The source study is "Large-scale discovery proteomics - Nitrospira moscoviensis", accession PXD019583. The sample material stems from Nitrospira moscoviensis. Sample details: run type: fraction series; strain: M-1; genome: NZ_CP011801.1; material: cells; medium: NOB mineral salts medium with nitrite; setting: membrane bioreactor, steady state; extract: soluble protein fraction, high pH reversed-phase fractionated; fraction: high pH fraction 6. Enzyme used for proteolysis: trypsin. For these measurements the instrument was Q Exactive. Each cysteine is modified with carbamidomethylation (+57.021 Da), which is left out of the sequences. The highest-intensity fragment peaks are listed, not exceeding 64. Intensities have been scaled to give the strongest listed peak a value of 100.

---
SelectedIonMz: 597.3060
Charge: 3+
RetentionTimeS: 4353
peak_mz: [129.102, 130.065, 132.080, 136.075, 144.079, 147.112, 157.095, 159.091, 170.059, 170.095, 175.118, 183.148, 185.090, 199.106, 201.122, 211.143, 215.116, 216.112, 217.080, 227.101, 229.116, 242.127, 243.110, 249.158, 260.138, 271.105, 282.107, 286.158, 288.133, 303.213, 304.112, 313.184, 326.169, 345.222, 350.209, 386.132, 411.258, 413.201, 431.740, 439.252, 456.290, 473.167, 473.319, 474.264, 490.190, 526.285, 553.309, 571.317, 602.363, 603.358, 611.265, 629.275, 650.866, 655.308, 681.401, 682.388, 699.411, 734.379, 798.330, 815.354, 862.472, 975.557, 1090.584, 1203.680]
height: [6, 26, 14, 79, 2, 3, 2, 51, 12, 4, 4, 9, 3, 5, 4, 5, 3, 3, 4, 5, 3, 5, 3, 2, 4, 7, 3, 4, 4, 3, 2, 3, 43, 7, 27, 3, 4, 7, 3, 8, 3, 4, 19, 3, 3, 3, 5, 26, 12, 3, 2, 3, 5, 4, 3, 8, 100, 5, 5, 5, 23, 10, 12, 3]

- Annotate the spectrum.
  y6 699.411; immonium Y 136.075; immonium W 159.091; internal-PLD 326.169; y6++ 350.209; y7 862.472; y4 473.319; y5 602.363; y9 1090.584; y8 975.557; internal-PL-CO 183.148; y6-NH3 682.388; internal-PLDL 439.252; internal-DSPL 413.201; y1-H2O 129.102; internal-PE-CO 199.106; b7 815.354; y11++ 650.866; internal-PL 211.143; internal-PE 227.101; internal-PEGLR 553.309; a2 260.138; b2 288.133; internal-LD-CO 201.122; internal-TD 217.080; y10 1203.680; y7++ 431.740; internal-LD 229.116; internal-SP 185.090; y6-H2O 681.401; y1 147.112; y2 303.213; y4-NH3 456.290; b4 490.190; internal-TDS 304.112; internal-SP-CO 157.095

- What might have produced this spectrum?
  WTDSPLDLYPEGLRK
How sure: high
Other contenders: none

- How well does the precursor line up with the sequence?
  The expected m/z is 597.3088, making the error -4.7 ppm.